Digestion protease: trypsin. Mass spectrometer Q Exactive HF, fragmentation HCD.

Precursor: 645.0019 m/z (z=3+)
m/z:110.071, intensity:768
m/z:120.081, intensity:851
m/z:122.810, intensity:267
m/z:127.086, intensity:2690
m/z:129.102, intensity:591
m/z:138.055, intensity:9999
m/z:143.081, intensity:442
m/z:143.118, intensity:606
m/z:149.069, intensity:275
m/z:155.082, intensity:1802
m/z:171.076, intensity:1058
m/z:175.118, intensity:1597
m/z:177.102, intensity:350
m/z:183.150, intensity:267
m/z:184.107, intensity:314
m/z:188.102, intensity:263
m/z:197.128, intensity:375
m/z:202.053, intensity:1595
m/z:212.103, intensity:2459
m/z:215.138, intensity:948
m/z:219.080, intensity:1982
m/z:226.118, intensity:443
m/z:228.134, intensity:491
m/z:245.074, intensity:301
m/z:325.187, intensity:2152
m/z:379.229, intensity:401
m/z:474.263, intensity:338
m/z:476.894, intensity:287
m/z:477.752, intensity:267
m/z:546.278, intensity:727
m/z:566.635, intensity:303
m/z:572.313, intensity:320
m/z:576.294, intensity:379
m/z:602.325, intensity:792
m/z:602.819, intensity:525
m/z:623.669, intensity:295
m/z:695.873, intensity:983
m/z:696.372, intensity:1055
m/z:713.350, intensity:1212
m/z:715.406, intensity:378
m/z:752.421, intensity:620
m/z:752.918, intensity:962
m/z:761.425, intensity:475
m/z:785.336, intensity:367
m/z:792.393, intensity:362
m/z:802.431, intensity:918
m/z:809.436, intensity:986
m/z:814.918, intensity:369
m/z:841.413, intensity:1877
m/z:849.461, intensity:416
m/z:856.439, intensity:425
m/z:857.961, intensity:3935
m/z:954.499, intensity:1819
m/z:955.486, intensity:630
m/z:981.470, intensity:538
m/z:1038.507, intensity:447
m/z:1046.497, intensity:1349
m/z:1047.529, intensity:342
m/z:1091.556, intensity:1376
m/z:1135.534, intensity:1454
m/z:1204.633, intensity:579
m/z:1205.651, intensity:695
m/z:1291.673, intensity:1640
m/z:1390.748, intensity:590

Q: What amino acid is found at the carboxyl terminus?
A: The residue is arginine (R).

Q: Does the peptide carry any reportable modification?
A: Yes (oxidation on M2 and carbamidomethylation on C13).

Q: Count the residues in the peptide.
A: Number of residues: 16.

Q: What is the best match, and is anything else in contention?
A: AM[Oxidation]PNLVSLHLQHC[Carbamidomethyl]QIR
Est. probability: 0.99
Close rivals: none

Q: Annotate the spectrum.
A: imm. H = 110.071; b2-CH4SO = 155.082; y1 = 175.118; b2 = 219.080; internal PNL = 325.187; y7 2+ = 477.752; y8 2+ = 546.278; y14 3+ = 572.313; y4 = 576.294; y9 2+ = 602.819; precursor-CH4SO 3+ = 623.669; y11 2+ = 695.873; y11 2+ isotope = 696.372; y5 = 713.350; y12 2+ = 752.421; y12 2+ isotope = 752.918; y13 2+ = 809.436; y6 = 841.413; y14-NH3 2+ = 849.461; y14 2+ = 857.961; y7 = 954.499; y8 = 1091.556; y9 = 1204.633; y10 = 1291.673; y11 = 1390.748